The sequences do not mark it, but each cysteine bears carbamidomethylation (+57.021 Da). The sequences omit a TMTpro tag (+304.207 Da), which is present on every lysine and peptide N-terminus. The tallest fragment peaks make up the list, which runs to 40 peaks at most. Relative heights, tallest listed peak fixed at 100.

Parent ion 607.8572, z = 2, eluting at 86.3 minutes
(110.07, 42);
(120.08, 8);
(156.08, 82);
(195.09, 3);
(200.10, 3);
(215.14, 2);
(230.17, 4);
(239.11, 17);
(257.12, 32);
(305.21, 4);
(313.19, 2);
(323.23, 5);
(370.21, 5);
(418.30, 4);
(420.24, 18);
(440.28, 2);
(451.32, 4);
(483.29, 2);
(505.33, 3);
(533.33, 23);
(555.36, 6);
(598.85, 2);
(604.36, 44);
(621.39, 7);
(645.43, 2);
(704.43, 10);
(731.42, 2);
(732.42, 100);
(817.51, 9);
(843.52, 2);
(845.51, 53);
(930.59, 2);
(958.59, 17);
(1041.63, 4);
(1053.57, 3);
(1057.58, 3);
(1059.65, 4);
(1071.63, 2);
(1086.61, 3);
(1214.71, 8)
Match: DIAQLLTH
ID confidence: 99%
Modified residues: only the fixed ones; Calculated mass: 1213.6991 Da; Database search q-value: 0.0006; Protein match: Protein SCAI (Scai, A0A8I6GB80); Peptide ends: one end was not made by the enzyme; Residues the ladder does not order: none
Fragment annotation:
  156.08 y1
  257.12 y2
  370.21 y3
  483.29 y4
  420.24 b1
  533.33 b2
  604.36 b3
  732.42 b4
  845.51 b5
  958.59 b6
  239.11 y2-H2O
  1041.63 b7-H2O
  505.33 a2
  704.43 a4
  817.51 a5
  930.59 a6
  598.85 parent-H2O++
  1214.71 parent
  200.10 internal-AQ
  215.14 internal-LT
  313.19 internal-IAQ
  110.07 immonium H
  305.21 intact tag

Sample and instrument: The sample material stems from Rattus norvegicus. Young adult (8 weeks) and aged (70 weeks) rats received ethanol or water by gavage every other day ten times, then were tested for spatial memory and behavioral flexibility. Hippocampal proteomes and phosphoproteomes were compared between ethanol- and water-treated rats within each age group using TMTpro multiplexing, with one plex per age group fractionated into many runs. Experimental condition: material: hippocampus; time: young adult (8 weeks old at start); tmt mix: ethanol gavage and water gavage rats; fraction: 5. Proteolysis: trypsin. Instrument for these spectra: Q Exactive HF.